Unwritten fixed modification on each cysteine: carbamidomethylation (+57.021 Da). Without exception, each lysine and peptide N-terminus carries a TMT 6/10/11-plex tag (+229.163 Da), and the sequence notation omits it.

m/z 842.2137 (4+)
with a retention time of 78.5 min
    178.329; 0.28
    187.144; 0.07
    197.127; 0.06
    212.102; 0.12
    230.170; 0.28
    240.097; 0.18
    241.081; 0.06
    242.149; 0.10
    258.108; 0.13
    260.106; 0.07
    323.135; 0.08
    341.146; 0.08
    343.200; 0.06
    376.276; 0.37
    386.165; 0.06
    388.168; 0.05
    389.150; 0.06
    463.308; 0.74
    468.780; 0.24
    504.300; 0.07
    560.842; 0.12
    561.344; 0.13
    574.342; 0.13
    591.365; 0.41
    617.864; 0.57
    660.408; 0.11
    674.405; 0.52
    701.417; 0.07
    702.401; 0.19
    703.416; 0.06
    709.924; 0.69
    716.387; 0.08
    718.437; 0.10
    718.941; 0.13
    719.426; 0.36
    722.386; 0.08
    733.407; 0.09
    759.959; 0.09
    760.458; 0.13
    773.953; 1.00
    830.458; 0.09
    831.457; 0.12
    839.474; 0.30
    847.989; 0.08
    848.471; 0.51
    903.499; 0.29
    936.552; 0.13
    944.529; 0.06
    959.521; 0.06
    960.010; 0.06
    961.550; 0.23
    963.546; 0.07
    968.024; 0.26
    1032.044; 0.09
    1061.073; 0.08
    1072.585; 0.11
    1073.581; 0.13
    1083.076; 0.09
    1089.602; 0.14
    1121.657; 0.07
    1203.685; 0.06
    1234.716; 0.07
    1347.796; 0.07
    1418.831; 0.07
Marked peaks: 376.276 = y1 +K, 463.308 = y2 +S, 591.365 = y3 +Q, 719.426 = y4 +Q, 848.471 = y5 +E, 961.550 = y6 +L, 1089.602 = y7 +Q, 936.552 = b4, 468.780 = b4^2, 504.300 = b5^2 +A, 560.842 = b6^2 +L, 1234.716 = b7 +N, 617.864 = b7^2, 1347.796 = b8 +L, 674.405 = b8^2, 1418.831 = b9 +A, 709.924 = b9^2, 773.953 = b10^2 +Q, 839.474 = b11^2 +M, 903.499 = b12^2 +Q, 968.024 = b13^2 +E, 1032.044 = b14^2 +Q, 574.342 = y3-NH3, 701.417 = y4-H2O, 702.401 = y4-NH3, 830.458 = y5-H2O, 944.529 = y6-NH3, 1072.585 = y7-NH3, 1073.581 = b15-H2O^2, 240.097 = internal QE-H2O, 242.149 = internal LQ, 258.108 = internal QE, 260.106 = internal QM, 343.200 = internal QTL, 386.165 = internal QEQ, 389.150 = internal MQE, 230.170 = tag ion, 561.344 = b6^2+i
Assignment: YAKDALNLAQMQEQTLQLEQQSK
Confidence in the match: near certain, 99%
Modifications: only the fixed ones | Precursor error: -0.4 ppm | Precursor neutral mass: 3364.826 Da | Order not shown by the fragments: Y1-D4, T15-L16

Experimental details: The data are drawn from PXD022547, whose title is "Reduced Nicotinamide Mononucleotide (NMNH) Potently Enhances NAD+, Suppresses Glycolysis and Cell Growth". This sample is of Homo sapiens origin. Conditions of this sample: material: cultured cells. Protein cleavage by trypsin. Mass spectrometer Orbitrap Fusion Lumos, fragmentation HCD.